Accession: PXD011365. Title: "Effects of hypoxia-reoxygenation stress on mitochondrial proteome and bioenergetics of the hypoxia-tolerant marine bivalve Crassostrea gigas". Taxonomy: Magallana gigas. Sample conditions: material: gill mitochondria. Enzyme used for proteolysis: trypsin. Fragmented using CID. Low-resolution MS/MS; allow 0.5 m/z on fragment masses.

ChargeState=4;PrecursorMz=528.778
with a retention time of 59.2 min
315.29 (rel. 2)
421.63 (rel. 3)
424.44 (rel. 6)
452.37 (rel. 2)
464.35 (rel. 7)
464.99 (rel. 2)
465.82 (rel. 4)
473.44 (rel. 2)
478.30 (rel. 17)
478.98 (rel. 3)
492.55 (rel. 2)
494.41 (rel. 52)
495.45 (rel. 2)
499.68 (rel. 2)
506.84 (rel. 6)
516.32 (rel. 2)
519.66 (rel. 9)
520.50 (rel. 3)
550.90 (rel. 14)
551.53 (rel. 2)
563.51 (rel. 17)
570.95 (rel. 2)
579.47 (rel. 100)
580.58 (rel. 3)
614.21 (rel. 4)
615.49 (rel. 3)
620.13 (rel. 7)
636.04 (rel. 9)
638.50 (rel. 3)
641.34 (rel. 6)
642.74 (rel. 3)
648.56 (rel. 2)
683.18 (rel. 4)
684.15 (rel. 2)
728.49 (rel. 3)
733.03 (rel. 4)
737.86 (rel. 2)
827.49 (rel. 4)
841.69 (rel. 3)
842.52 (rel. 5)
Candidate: GEKPLIGFIGLGNMGNHMAR
Est. probability: 99%
Modified residues: none
Calculated monoisotopic mass: 2111.0768 Da
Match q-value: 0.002
Order taken from the database: G1-K3, P4-I6, G7-F8, G12-R20
Assignments:
494.41,y9++
550.90,y10++
579.47,y11++
636.04,y12++
737.86,y14++
315.29,b3+
638.50,b6+
842.52,b8+
478.30,b9++
506.84,b10++
563.51,b11++